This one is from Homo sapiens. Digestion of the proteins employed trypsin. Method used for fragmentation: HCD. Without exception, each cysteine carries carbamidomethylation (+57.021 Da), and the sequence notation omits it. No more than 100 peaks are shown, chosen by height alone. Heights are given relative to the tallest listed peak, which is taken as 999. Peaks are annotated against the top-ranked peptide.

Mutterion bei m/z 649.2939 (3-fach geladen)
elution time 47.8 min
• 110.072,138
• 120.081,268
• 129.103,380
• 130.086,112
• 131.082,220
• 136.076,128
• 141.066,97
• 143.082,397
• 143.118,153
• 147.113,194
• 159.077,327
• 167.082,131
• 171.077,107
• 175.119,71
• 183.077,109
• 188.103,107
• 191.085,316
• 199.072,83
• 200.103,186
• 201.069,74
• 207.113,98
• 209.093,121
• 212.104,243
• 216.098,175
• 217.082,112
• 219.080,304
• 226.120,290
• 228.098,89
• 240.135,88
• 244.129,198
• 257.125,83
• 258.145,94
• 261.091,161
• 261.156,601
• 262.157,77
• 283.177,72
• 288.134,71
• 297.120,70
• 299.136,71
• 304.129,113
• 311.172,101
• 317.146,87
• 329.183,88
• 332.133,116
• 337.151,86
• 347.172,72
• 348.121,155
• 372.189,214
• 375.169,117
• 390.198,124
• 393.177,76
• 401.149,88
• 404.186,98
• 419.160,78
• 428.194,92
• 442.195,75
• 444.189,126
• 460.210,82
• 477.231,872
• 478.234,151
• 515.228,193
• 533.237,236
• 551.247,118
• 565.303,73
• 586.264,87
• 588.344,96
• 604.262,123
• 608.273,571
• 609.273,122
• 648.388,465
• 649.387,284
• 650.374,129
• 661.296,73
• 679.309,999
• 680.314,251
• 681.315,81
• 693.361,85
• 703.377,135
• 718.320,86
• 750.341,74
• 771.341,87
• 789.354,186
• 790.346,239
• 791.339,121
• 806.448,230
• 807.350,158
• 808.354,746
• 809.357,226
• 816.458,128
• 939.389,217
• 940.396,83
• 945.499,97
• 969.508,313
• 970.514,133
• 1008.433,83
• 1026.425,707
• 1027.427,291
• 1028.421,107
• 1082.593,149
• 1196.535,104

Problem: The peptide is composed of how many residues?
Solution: 19 residues long.

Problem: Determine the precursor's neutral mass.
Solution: 1944.860 Da, from (m/z − 1.00728) × 3.

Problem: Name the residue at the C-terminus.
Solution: Lysine (K)

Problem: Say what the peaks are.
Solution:
mz,ion
147.113,y1
261.156,y2
131.082,y2^2+
390.198,y3
477.231,y4
608.273,y5
679.309,y6
808.354,y7
939.389,y8
1026.425,y9
1196.535,y11
159.077,b2
317.146,b4
551.247,b6
750.341,b8
129.103,y1-H2O
130.086,y1-NH3
244.129,y2-NH3
372.189,y3-H2O
460.210,y4-NH3
661.296,y6-H2O
141.066,b2-H2O
212.104,b3-H2O
299.136,b4-H2O
533.237,b6-H2O
789.354,b9-H2O
191.085,int(SM-CO)
199.072,int(SE-H2O)
200.103,int(AQ)
201.069,int(SM-H2O)
217.082,int(SE)
219.080,int(SM)
240.135,int(GIS-H2O)
257.125,int(AQG)
258.145,int(GIS)
261.091,int(ME)
347.172,int(FAQ)
348.121,int(SME)
393.177,int(ASSF)
419.160,int(SMEA)
120.081,immonium F
262.157,y2 isotope
478.234,y4 isotope
609.273,y5 isotope
680.314,y6 isotope
681.315,y6 2nd isotope
809.357,y7 isotope
940.396,y8 isotope
1027.427,y9 isotope
1028.421,y9 2nd isotope

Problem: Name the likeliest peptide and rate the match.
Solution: ASASSFAQGISMEAMSENK
Estimated confidence: 99%